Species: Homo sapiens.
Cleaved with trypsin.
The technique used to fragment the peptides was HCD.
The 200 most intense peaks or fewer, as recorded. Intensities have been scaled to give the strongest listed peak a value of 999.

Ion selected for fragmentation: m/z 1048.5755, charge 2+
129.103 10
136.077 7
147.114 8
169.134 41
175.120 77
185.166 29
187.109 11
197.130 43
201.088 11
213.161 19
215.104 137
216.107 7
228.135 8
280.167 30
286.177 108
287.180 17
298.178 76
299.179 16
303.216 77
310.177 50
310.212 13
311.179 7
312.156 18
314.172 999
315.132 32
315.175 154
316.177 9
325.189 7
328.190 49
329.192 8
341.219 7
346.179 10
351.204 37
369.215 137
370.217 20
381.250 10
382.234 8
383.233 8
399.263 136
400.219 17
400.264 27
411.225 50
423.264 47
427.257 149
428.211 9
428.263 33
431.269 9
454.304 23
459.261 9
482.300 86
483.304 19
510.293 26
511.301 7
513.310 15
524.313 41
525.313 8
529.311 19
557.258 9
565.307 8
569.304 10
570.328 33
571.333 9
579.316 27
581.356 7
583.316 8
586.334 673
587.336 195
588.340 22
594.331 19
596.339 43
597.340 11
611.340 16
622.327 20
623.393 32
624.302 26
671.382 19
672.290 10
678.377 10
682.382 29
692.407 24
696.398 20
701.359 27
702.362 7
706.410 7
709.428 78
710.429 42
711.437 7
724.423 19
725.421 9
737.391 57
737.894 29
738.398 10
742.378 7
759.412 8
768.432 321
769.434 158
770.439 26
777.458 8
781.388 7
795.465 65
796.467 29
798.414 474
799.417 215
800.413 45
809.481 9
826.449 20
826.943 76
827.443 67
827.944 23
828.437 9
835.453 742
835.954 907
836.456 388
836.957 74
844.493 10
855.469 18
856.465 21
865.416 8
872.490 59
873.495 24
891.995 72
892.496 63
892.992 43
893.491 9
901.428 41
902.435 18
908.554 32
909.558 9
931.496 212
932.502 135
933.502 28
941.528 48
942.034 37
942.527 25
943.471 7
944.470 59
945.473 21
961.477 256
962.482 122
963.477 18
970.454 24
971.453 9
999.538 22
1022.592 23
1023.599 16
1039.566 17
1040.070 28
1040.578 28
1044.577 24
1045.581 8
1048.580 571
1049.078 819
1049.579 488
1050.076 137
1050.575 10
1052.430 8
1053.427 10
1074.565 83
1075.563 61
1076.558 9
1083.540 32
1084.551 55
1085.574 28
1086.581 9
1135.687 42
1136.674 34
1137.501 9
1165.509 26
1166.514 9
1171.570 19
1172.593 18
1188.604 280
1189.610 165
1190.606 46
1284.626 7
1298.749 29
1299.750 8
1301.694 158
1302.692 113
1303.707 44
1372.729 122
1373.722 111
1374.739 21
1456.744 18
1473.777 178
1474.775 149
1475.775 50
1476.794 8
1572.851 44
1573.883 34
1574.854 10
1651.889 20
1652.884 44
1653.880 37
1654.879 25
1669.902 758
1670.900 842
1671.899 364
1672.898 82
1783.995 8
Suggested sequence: VDVIPVTAINLYPDGPEKR
Confidence in the match: 99%
Molecular formula: C95H154N24O29
Precursor error: +2.4 ppm
Share of listed intensity explained: 85%
Taxon: Homo sapiens
Neutral mass: 2095.136 Da
Stretches of unproven order: V1-D2, P16-E17
Fragment assignments:
136.077 Imm-Y
169.134 int PV-CO
175.120 y1
185.166 int VI-CO
187.109 a2
197.130 int PV
213.161 int VI
215.104 b2
216.107 b2 isotope
228.135 int IN
280.167 int PVT-H2O
286.177 a3
287.180 a3 isotope
298.178 int PVT
299.179 int PVT isotope
303.216 y2
310.212 int VIP
314.172 b3
315.175 b3 isotope
316.177 b3 2nd isotope
328.190 int DVI
329.192 int DVI isotope
341.219 int INL
369.215 int PVTA
370.217 int PVTA isotope
399.263 a4
400.219 int TAIN
400.264 a4 isotope
427.257 b4
428.263 b4 isotope
482.300 int PVTAI
483.304 int PVTAI isotope
511.301 y4-H2O
524.313 b5
525.313 b5 isotope
529.311 y4
569.304 y5-NH3
586.334 y5
587.336 y5 isotope
588.340 y5 2nd isotope
596.339 int PVTAIN
597.340 int PVTAIN isotope
624.302 int PDGPEK
701.359 y6
702.362 y6 isotope
706.410 b7-H2O
724.423 b7
725.421 b7 isotope
737.391 y13++
737.894 y13++ isotope
738.398 y13++ 2nd isotope
777.458 b8-H2O
781.388 y7-NH3
795.465 b8
796.467 b8 isotope
798.414 y7
799.417 y7 isotope
826.449 y15-H2O++
826.943 y15-NH3++
827.443 y15-NH3++ isotope
827.944 y15-NH3++ 2nd isotope
835.453 y15++
835.954 y15++ isotope
836.456 y15++ 2nd isotope
836.957 y15++ 3rd isotope
891.995 y16++
892.496 y16++ isotope
892.992 y16++ 2nd isotope
893.491 y16++ 3rd isotope
908.554 b9
909.558 b9 isotope
941.528 y17++
942.034 y17++ isotope
942.527 y17++ 2nd isotope
943.471 y8-H2O
961.477 y8
962.482 y8 isotope
963.477 y8 2nd isotope
1022.592 b10
1023.599 b10 isotope
1039.566 prec-H2O++
1040.070 prec-NH3++
1040.578 prec-NH3++ isotope
1048.580 prec++
1049.078 prec++ isotope
1049.579 prec++ 2nd isotope
1050.076 prec++ 3rd isotope
1074.565 y9
1075.563 y9 isotope
1076.558 y9 2nd isotope
1135.687 b11
1171.570 y10-NH3
1188.604 y10
1189.610 y10 isotope
1190.606 y10 2nd isotope
1298.749 b12
1299.750 b12 isotope
1301.694 y11
1302.692 y11 isotope
1303.707 y11 2nd isotope
1372.729 y12
1373.722 y12 isotope
1456.744 y13-NH3
1473.777 y13
1474.775 y13 isotope
1475.775 y13 2nd isotope
1572.851 y14
1651.889 y15-H2O
1652.884 y15-NH3
1653.880 y15-NH3 isotope
1654.879 y15-NH3 2nd isotope
1669.902 y15
1670.900 y15 isotope
1671.899 y15 2nd isotope
1672.898 y15 3rd isotope